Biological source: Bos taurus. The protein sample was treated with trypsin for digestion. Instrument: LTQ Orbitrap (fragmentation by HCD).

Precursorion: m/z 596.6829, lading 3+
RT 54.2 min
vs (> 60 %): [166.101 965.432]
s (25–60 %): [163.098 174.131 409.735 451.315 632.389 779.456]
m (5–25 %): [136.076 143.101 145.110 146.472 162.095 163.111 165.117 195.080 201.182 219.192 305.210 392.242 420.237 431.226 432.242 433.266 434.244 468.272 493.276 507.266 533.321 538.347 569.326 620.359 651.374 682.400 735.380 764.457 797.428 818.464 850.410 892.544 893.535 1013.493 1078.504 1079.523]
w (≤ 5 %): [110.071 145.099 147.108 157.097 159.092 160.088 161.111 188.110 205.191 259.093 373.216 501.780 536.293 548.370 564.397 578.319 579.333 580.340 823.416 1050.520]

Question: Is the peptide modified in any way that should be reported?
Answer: Yes, an iTRAQ 8-plex tag on the N-terminus and an iTRAQ 8-plex tag on K11.

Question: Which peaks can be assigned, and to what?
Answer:
m/z 451.32: y1 +K[iTRAQ8plex]
m/z 538.35: y2 +S
m/z 682.40: y4 +GS
m/z 797.43: y5 +D
m/z 420.24: b1 +[iTRAQ8plex]-D
m/z 533.32: b2 +I
m/z 632.39: b3 +V
m/z 779.46: b4 +F
m/z 892.54: b5 +L
m/z 392.24: a1
m/z 305.21: intact tag

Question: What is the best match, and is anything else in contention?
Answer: [iTRAQ8plex]-DIVFLVDGSSK[iTRAQ8plex] - very high